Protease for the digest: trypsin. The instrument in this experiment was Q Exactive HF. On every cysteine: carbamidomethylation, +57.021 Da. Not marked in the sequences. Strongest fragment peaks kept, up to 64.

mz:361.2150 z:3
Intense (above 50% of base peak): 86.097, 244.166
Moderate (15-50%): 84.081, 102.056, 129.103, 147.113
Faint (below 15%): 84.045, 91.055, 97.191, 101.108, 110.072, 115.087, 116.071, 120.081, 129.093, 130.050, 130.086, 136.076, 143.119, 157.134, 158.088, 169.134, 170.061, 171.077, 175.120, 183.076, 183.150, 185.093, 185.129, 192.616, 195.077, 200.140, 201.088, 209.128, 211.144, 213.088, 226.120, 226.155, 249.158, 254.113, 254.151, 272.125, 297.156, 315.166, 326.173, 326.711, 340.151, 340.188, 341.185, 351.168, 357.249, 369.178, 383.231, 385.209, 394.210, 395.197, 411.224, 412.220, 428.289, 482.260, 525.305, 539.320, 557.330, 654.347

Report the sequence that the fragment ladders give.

The neutral mass calculated from the precursor m/z 361.2150 and charge 3+ is 1080.623 Da.

y ladder as read from the C-terminus, with water plus a proton (19.018) as the base:
y1 147.113: +128.095 = K
y2 244.166: +97.053 = P
y3 357.249: +113.083 = L/I
y4 428.289: +71.040 = A
y5 557.330: +129.041 = E
From: last y ion; to: whole peptide (MH+); difference: 524.30 = a stretch that the mass alone does not identify

For the b series, read from the N-terminus and start from a proton (1.007):
b2 200.140: +199.133 = a gap, perhaps A + K
b3 315.166: +115.026 = D
b4 412.220: +97.054 = P
b5 525.305: +113.085 = L/I
b6 654.347: +129.042 = E

From these steps alone: (199.133 Da)DPLEALPK. L is written for L/I.

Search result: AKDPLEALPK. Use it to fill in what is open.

AK accounts for the 199.133 gap (calc. 199.132).
Whole peptide: calculated 1080.618 Da, measured 1080.623.

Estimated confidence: secure, 99%
Assignments: 86.10 imm L/I, 244.17 y(2), 102.06 imm E, 129.10 y(1)-H2O, 84.08 imm K-NH3, 147.11 y(1), 412.22 b(4), 315.17 b(3), 226.16 y(2)-H2O, 84.05 imm E-H2O, 557.33 y(5), 297.16 b(3)-H2O, 428.29 y(4), 539.32 y(5)-H2O, 357.25 y(3), 200.14 b(2), 130.09 y(1)-NH3, 201.09 internal EA, 213.09 internal DP, 157.13 internal AL-CO, 525.31 b(5), 183.15 internal PL-CO, 326.17 internal DPL, 101.11 imm K, 211.14 internal PL, 394.21 b(4)-H2O, 395.20 b(4)-NH3, 340.19 internal PLE, 185.09 internal DP-CO, 158.09 b(3)^2, 411.22 b(8)-NH3^2, 654.35 b(6), 183.08 internal EA-H2O, 341.19 internal KDP, 185.13 internal AL, 254.15 b(5)-H2O^2